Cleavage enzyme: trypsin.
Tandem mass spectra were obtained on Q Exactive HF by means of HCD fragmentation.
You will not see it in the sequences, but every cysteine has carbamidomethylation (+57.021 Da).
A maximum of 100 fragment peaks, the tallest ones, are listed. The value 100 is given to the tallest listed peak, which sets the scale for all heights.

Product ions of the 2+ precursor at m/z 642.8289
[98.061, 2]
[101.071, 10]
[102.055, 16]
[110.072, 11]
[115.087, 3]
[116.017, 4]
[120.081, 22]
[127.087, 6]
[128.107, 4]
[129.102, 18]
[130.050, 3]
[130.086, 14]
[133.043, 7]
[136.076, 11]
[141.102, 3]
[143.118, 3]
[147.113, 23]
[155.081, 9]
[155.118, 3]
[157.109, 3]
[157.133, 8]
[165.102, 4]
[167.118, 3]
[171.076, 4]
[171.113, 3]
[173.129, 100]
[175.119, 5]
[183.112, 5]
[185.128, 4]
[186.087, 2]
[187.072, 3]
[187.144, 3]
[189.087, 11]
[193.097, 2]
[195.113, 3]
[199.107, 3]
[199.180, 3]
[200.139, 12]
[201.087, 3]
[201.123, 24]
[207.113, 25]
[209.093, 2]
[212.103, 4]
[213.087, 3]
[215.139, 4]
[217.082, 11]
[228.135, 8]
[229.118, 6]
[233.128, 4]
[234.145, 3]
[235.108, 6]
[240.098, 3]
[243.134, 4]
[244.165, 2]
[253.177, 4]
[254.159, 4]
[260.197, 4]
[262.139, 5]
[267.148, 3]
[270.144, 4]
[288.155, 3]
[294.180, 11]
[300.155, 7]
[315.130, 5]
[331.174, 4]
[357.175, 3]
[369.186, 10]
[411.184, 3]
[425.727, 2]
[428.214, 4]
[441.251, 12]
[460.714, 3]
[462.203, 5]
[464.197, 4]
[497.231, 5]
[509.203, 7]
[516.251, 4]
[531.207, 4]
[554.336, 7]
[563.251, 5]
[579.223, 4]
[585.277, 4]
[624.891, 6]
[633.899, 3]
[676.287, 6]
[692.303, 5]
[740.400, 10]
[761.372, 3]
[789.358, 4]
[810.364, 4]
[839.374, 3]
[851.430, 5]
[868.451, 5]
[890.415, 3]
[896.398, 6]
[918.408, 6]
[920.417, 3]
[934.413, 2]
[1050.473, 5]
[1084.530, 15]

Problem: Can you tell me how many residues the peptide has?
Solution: Residues: 11.

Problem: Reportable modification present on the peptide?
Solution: Negative.

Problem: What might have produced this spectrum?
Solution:
- SISEQGEIFFK | secure, 99%

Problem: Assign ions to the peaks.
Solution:
m/z 147.11: y1
m/z 294.18: y2
m/z 441.25: y3
m/z 554.34: y4
m/z 740.40: y6
m/z 868.45: y7
m/z 1084.53: y9
m/z 201.12: b2
m/z 288.16: b3
m/z 129.10: y1-H2O
m/z 130.09: y1-NH3
m/z 851.43: y7-NH3
m/z 425.73: y7-H2O++
m/z 183.11: b2-H2O
m/z 270.14: b3-H2O
m/z 173.13: a2
m/z 300.16: internal GEI
m/z 315.13: internal EQG
m/z 101.07: immonium Q
m/z 102.06: immonium E
m/z 120.08: immonium F
Probable second peptide in the scan: NLEAVETLGSTSTICSDK [z=3] - b2 228.14, y2 262.14, b3 357.18, b4 428.21, y4 509.20, y7 810.36